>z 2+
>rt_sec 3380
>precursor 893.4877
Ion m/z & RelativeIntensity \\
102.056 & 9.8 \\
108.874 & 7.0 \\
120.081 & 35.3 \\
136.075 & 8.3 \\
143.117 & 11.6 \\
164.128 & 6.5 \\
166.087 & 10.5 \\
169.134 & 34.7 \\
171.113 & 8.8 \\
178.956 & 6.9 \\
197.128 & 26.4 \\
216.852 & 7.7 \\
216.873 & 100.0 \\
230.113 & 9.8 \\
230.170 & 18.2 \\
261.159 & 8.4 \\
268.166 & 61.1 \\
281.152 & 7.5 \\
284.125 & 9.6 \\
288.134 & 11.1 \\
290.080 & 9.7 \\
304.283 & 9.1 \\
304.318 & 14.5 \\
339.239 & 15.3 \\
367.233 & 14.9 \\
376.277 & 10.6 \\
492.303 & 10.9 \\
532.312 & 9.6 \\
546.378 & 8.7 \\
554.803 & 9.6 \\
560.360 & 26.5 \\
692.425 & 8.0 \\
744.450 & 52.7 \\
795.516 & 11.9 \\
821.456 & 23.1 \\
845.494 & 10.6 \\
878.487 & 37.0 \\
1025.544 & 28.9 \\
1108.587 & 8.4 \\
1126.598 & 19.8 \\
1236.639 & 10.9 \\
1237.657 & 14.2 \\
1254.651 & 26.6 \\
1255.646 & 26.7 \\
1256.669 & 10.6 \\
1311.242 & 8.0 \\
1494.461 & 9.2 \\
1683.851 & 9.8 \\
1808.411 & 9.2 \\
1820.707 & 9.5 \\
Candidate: [TMT6plex]-YVSLEGFTQPVAVF
Chance of being right: 99%
Modifications: a TMT 6/10/11-plex tag on the N-terminus; Formula: C83[13C]4H129N16[15N]O23; Precursor neutral mass: 1784.961 Da; Residues whose order the peaks leave open: Y1-V2, S3-L4, P10-V13
Identified fragments: 102.056 [imm E], 120.081 [imm F], 136.075 [imm Y], 166.087 [y1], 230.170 [cleaved tag], 268.166 [int. PVA], 367.233 [int. PVAV], 492.303 [b2], 532.312 [y5], 692.425 [b4], 821.456 [b5], 878.487 [b6], 1025.544 [b7], 1108.587 [b8-H2O], 1126.598 [b8], 1236.639 [b9-H2O], 1254.651 [b9], 1255.646 [b9 M+1]

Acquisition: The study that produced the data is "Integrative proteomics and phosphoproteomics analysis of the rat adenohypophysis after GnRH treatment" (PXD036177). Material from Rattus norvegicus was analysed. The study asks how gonadotropin-releasing hormone (GnRH) stimulation changes protein abundance and protein phosphorylation in the rat adenohypophysis, in relation to FSH synthesis and secretion. Male rats received a GnRH analog (gonadorelin) or served as negative controls, three pooled replicates per group. Samples were TMT-labelled, combined, fractionated by high-pH HPLC and analysed for the proteome and an IMAC-enriched phosphoproteome. Experimental condition: material: adenohypophysis; multiplexed conditions: negative control and GnRH (gonadorelin) treated. The protease here was trypsin. The spectra come from Q Exactive HF, and fragmentation was by HCD.